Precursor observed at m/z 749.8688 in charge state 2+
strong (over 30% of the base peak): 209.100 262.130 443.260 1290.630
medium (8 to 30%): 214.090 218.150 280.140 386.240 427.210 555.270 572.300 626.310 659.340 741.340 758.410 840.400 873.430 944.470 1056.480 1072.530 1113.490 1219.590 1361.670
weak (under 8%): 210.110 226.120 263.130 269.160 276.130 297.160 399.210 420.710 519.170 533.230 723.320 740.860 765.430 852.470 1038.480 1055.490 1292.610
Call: HAAFQADVSEGPAAK
Match confidence: confident, 99%
Molecular formula: C65H99N19O22 | Calculated mass: 1497.7212 Da | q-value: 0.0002 | Source protein: (3R)-3-hydroxyacyl-CoA dehydrogenase (Hsd17b8, Q6MGB5) | Protein positions: 67-81 | Precursor neutral mass: 1497.723 Da | Order not fixed by the main ion series: P12-A13, A14-K15
Marked peaks:
209.100: b_2
262.130: b_3-H2O
443.260: y_5
1290.630: y_13
280.140: b_3
659.340: y_7
386.240: y_4
741.340: b_7
944.470: y_10
1219.590: y_12
218.150: y_2
427.210: b_4
758.410: y_8
840.400: b_8
1361.670: y_14
873.430: y_9
555.270: b_5
1056.480: b_10
572.300: y_6
626.310: b_6
1072.530: y_11
1113.490: b_11
740.860: parent-H2O^2
226.120: internal-GPA
1055.490: y_11-NH3
723.320: b_7-H2O
420.710: b_8^2
1038.480: b_10-H2O

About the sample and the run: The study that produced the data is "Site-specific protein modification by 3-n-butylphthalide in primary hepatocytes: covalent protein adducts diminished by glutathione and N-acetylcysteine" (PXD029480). Species: Rattus norvegicus. The proteins underwent trypsin digestion. Tandem mass spectra were obtained on Q Exactive HF-X.